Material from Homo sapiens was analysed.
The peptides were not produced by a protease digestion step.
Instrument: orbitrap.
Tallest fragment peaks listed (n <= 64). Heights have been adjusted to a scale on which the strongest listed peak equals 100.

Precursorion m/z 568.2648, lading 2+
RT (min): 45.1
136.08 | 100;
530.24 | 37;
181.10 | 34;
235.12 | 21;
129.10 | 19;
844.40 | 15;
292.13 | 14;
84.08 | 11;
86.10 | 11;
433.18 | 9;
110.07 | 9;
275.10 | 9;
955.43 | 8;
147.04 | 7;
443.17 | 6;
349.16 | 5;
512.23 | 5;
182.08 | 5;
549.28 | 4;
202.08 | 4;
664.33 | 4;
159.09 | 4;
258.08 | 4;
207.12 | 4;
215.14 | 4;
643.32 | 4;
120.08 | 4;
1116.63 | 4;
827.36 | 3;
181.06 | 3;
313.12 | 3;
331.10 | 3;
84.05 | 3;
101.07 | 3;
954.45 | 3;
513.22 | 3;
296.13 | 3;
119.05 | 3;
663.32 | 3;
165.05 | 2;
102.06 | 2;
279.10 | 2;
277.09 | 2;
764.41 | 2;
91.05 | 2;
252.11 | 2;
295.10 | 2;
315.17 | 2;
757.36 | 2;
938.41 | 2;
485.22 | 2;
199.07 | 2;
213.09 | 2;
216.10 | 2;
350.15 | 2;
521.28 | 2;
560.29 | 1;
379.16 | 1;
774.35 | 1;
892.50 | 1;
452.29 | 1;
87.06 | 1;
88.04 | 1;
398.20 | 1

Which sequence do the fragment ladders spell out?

For precursor m/z 568.2648 and charge 2+: neutral mass 1134.515 Da.

y series, C-terminal end first, starting from the mass of water plus a proton (19.018):
y1 182.08: +163.06 = Y
y2 296.13: +114.05 = N
y3 433.18: +137.05 = H
y4 530.24: +97.06 = P
y5 643.32: +113.08 = L/I
y6 757.36: +114.04 = N
y7 844.40: +87.04 = S
How far from the last y ion to MH+? 291.12 = a gap that may be Q + Y (this step gives no order)

b series, N-terminal residue first, counted from a proton (1.007):
b2 292.13: +291.12 = a gap that may be Q + Y (this step gives no order)
b3 379.16: +87.03 = S
b 954.45: +575.29 = residues left unassigned
From the last b ion up to MH+ less water: 163.06 = Y

Putting the steps together: [291.12]SNLPHNY. This is not a full sequence. Each L may be isoleucine.

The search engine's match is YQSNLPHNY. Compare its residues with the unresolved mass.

YQ accounts for the 291.12 gap (calc. 291.122).
The whole peptide comes to 1134.509 Da, against 1134.515 measured.

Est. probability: 99%
Fragment annotation: 84.05 Imm-Q-NH3, 86.10 Imm-L/I, 87.06 Imm-N, 101.07 Imm-Q, 110.07 Imm-H, 136.08 Imm-Y, 182.08 y_1, 202.08 int SN, 207.12 int PH-CO, 216.10 int QS, 235.12 int PH, 252.11 int HN, 275.10 b_2-NH3, 279.10 y_2-NH3, 292.13 b_2, 296.13 y_2, 315.17 int SNL, 349.16 int PHN, 379.16 b_3, 433.18 y_3, 512.23 y_4-H2O, 513.22 y_4-NH3, 530.24 y_4, 643.32 y_5, 757.36 y_6, 827.36 y_7-NH3, 844.40 y_7, 954.45 b_8, 955.43 y_8-NH3